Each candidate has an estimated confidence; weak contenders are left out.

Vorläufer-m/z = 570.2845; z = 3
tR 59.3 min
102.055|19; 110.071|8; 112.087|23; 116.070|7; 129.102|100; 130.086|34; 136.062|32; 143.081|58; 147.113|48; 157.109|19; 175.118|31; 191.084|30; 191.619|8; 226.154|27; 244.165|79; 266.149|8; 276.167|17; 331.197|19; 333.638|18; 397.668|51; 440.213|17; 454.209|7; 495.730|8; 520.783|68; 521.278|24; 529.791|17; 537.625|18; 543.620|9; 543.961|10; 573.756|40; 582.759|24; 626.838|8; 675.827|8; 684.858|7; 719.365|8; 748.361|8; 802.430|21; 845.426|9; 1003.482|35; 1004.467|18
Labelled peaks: 102.055 (imm(E)) | 112.087 (imm(R-NH3)) | 129.102 (y1-H2O) | 130.086 (y1-NH3) | 147.113 (y1) | 157.109 (b2^2+) | 191.619 (b3-H3PO4^2+) | 226.154 (y2-H2O) | 244.165 (y2) | 331.197 (y3) | 333.638 (b5^2+) | 397.668 (b6^2+) | 454.209 (b7^2+) | 495.730 (b8-H2O^2+) | 537.625 (precursor-H3PO4^3+) | 582.759 (b10-H2O^2+) | 802.430 (y8)
ID: RRS(+79.97)GEQITSSPVSPK - 0.99
Share of listed intensity explained: 52%; Bond coverage: 7 of 14; Species: Homo sapiens

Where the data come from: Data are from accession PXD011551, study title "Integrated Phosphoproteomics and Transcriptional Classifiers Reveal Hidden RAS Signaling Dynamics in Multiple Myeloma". Organism of origin: Homo sapiens. The sample: health: multiple myeloma; strain: AMO-1; extract: phosphopeptide enrichment (Fe3+-IMAC). The proteins underwent trypsin digestion. The mass spectrometer used was Q Exactive Plus, with HCD as the fragmentation method.